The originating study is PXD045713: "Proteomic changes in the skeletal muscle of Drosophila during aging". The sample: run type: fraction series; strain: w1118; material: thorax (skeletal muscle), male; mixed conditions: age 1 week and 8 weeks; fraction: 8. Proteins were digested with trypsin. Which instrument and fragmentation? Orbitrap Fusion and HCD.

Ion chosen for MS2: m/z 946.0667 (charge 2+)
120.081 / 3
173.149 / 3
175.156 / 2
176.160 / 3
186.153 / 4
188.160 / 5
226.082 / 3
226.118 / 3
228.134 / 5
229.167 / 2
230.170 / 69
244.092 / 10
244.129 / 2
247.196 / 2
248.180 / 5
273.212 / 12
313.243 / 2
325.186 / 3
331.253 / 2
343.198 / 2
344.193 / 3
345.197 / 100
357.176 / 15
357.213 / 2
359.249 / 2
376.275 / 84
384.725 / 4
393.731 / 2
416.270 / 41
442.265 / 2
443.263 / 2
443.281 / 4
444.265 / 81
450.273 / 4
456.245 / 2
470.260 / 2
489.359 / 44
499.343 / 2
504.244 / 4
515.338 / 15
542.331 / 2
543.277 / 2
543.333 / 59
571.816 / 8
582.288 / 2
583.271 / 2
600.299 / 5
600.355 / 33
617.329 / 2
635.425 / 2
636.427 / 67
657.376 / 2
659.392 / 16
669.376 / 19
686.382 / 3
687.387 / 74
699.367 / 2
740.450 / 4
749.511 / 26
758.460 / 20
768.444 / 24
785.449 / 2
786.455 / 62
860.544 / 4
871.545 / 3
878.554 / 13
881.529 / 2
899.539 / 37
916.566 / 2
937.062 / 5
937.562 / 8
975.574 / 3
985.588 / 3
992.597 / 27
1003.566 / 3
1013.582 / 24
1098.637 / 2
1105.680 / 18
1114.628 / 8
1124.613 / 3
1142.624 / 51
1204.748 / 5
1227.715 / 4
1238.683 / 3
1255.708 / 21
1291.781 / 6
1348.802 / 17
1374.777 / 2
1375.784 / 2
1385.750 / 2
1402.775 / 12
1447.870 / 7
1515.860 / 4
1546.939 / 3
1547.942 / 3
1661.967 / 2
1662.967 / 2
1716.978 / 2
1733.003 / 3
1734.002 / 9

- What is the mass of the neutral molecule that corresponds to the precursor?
  Computed: 1890.119 Da. Method: (m/z − 1.00728) × 2.

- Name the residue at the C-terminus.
  It is lysine (K).

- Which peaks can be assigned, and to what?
  376.275: y1, 489.359: y2, 636.427: y3, 749.511: y4, 878.554: y5, 992.597: y6, 1105.680: y7, 1204.748: y8, 1291.781: y9, 1348.802: y10, 1447.870: y11, 1546.939: y12, 345.197: b1, 444.265: b2, 543.333: b3, 600.355: b4, 687.387: b5, 786.455: b6, 899.539: b7, 1013.582: b8, 1142.624: b9, 1255.708: b10, 1402.775: b11, 1515.860: b12, 359.249: y1-NH3, 860.544: y5-H2O, 975.574: y6-NH3, 669.376: b5-H2O, 768.444: b6-H2O, 881.529: b7-H2O, 1124.613: b9-H2O, 1238.683: b10-NH3, 1385.750: b11-NH3, 416.270: a2, 515.338: a3, 659.392: a5, 758.460: a6, 871.545: a7, 985.588: a8, 1114.628: a9, 1227.715: a10, 1374.777: a11, 937.062: precursor-H2O^2, 937.562: precursor-NH3^2, 226.082: int(NE-H2O), 226.118: int(VGS-H2O), 228.134: int(IN), 244.092: int(NE), 244.129: int(VGS), 343.198: int(VVGS), 357.176: int(INE), 357.213: int(GSVI), 456.245: int(VINE), 470.260: int(INEI), 504.244: int(NEIF), 120.081: Imm-F, 230.170: intact tag, 1375.784: a11 iso1, 1547.942: y12 iso1

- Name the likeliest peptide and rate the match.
  * (tmt)-DVVGSVINEIFIK(tmt) (99%)

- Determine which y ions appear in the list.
  y1, y2, y3, y4, y5, y6, y7, y8, y9, y10, y11 and y12.

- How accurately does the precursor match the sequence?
  Calculation gives m/z 946.0689, hence an error of -2.3 ppm.

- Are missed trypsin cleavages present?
  None.

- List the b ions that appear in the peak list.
  b1, b2, b3, b4, b5, b6, b7, b8, b9, b10, b11 and b12.